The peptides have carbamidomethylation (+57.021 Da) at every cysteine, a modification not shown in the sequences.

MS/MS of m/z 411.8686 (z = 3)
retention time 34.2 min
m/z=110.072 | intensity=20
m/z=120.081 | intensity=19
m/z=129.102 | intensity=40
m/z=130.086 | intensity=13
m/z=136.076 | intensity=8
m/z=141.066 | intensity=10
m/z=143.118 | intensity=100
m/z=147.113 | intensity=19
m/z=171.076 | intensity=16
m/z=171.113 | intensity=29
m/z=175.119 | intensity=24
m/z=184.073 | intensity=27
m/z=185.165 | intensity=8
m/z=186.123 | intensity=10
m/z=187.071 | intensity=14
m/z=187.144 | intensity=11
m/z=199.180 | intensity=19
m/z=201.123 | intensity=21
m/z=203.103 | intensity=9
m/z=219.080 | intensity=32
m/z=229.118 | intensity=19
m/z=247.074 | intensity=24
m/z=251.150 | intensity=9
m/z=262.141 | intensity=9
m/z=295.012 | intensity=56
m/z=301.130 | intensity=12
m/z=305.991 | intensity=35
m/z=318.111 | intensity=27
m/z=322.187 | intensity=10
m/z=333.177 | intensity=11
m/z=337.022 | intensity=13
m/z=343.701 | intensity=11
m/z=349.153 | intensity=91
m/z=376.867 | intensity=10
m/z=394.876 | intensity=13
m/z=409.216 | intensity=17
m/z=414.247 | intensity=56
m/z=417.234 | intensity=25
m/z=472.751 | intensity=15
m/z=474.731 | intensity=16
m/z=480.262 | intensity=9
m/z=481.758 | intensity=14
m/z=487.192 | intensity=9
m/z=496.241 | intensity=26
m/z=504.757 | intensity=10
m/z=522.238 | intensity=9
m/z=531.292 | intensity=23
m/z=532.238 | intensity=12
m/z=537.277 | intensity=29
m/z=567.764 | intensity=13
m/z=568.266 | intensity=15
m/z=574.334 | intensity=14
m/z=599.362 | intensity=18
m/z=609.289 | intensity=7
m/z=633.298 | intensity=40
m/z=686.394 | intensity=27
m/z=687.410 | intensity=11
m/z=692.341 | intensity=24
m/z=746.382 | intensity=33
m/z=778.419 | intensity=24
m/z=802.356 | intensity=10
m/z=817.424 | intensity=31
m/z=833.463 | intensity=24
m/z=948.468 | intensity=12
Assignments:
y1	147.113
y2	262.141
y3	333.177
y4	496.241
y5	633.298
y6	746.382
y7	817.424
y7 2+	409.216
y8	948.468
y8 2+	474.731
y9 2+	532.238
y10 2+	567.764
b2	171.113
y1-H2O	129.102
y1-NH3	130.086
a2	143.118
int ADM	318.111
int ALH	322.187
int HYAN[+0.9840]	487.192
immonium H	110.072
immonium Y	136.076
y10 2+ 13C	568.266
Proposed peptide: VADMALHYAN[+0.9840]K (secure, 99%)
PTMs: deamidation on N10
Monoisotopic mass: 1232.5860 Da
Matched intensity: 37%
Protein: T-complex protein 1 subunit theta (CCT8, P50990)
Location: 297-307

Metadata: This one is from Homo sapiens. Proteolysis: trypsin. The peptide ions were fragmented by HCD.